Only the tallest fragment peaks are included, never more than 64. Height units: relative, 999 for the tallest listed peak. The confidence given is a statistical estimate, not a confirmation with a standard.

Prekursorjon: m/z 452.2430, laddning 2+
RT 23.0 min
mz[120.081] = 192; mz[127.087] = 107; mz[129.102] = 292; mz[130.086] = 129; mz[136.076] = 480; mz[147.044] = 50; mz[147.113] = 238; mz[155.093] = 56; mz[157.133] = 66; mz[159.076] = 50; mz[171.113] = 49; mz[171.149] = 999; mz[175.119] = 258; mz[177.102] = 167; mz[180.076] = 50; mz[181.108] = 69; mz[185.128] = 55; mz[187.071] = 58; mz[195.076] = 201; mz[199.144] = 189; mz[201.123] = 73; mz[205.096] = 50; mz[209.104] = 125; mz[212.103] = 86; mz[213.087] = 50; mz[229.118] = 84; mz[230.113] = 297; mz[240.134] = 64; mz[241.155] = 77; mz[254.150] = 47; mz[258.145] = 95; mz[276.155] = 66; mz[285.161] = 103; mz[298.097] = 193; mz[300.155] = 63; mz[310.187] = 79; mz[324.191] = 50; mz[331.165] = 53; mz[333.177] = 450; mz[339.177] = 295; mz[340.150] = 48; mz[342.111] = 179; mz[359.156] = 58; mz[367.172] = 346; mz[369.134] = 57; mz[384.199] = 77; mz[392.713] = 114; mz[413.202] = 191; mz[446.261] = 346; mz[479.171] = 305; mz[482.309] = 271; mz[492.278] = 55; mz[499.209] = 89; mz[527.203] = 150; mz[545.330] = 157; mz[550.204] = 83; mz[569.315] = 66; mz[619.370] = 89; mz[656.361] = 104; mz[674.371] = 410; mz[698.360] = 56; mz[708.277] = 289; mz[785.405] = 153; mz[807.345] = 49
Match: TQEVLGEK [99%]
PTMs: none
Monoisotopic mass: 902.4709 Da
Precursor error: +0.6 ppm
Share of listed intensity explained: 32%
Order not fixed by the main ion series: T1-Q2
Ions assigned: y1-H2O = 129.10, y1-NH3 = 130.09, y1 = 147.11, b2-H2O = 212.10, b2-NH3 = 213.09, b2 = 230.11, y2-H2O = 258.15, y2 = 276.16, internal LGE = 300.16, a3 = 331.17, y3 = 333.18, b3 = 359.16, y7-H2O++ = 392.71, y4 = 446.26, y5 = 545.33, y6-H2O = 656.36, y6 = 674.37, y7-NH3 = 785.41

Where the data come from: The study examines the function and protein binding partners of the bacterial sulfonolipid IOR-1A, an inhibitor of rosette formation in the choanoflagellate Salpingoeca rosetta. Synthetic photoaffinity IOR probes were applied to live cells or lysates of S. rosetta and of the bacteria Algoriphagus machipongonensis and Echinicola pacifica. After UV crosslinking, probe-bound proteins were enriched and identified by chemical proteomics. Peptides were produced with trypsin as the protease.